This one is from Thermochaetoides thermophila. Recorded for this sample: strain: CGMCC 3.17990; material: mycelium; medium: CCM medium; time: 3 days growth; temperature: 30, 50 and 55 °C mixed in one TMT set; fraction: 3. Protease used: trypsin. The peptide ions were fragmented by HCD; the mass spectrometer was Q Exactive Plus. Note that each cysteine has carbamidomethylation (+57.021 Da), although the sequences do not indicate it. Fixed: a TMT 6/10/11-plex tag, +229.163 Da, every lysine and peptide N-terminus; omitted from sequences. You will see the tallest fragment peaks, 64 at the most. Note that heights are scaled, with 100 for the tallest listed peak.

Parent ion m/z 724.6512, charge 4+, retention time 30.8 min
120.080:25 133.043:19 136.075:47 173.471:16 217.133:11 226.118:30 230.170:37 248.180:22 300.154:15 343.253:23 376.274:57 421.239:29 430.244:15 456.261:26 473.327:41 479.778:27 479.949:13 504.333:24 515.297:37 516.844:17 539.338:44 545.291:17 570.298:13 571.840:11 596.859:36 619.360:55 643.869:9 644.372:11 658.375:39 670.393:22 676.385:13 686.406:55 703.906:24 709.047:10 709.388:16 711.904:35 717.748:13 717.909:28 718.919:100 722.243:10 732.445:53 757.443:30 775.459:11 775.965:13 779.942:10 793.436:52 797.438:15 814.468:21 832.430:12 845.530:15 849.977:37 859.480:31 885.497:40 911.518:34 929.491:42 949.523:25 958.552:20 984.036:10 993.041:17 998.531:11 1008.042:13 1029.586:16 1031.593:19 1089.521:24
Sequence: LPYFDKEAYLAQSPQFYK
Estimated probability: 0.99
Modifications: only the fixed ones | Chemical formula: C131[13C]12H210N25[15N]3O35 | Monoisotopic mass: 2894.5827 Da | Mass error: -2.4 ppm | Bonds covered: 12 of 17 | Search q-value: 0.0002 | Protein's organism: Chaetomium thermophilum
Ions assigned: {"120.080": "imm F", "136.075": "imm Y", "230.170": "cleaved tag", "343.253": "b_1", "376.274": "y_1", "456.261": "y_5++", "539.338": "y_2", "676.385": "b_7++", "686.406": "y_3", "711.904": "b_8++", "793.436": "b_9++", "797.438": "y_4-NH3", "814.468": "y_4", "849.977": "b_10++", "885.497": "b_11++", "911.518": "y_5", "949.523": "b_12++", "984.036": "b_13-H2O++", "993.041": "b_13++"}